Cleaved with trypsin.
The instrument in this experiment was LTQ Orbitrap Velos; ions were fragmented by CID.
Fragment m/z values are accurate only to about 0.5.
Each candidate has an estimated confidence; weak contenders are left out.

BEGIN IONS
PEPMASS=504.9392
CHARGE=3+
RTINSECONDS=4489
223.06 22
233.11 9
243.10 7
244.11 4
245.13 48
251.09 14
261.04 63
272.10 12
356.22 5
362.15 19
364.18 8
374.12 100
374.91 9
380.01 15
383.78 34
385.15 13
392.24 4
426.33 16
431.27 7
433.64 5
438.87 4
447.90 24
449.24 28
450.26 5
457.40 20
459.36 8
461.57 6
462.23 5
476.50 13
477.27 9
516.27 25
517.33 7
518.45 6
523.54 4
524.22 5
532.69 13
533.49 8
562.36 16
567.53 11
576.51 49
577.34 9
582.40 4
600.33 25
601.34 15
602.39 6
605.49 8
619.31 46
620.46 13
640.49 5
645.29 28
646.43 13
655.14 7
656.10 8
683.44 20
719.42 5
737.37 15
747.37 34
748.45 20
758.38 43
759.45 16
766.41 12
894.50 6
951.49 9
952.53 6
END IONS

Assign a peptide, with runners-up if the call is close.
KGDVTVFFGLSGTGK
Reliability: 98%

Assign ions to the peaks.
362.15 y4 | 449.24 y5 +S | 562.36 y6 +L | 619.31 y7 +G | 766.41 y8 +F | 383.78 y8^2 | 457.40 y9^2 +F | 251.09 b5^2 | 600.33 b6 +V | 747.37 b7 +F | 374.12 b7^2 | 894.50 b8 +F | 447.90 b8^2 | 951.49 b9 +G | 476.50 b9^2 | 532.69 b10^2 +L | 576.51 b11^2 +S | 431.27 y5-H2O | 582.40 b6-H2O | 438.87 b8-H2O^2 | 567.53 b11-H2O^2 | 450.26 y5 isotope | 620.46 y7 isotope | 748.45 b7 isotope | 952.53 b9 isotope

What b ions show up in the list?
b5, b6, b7, b8, b9, b10 and b11.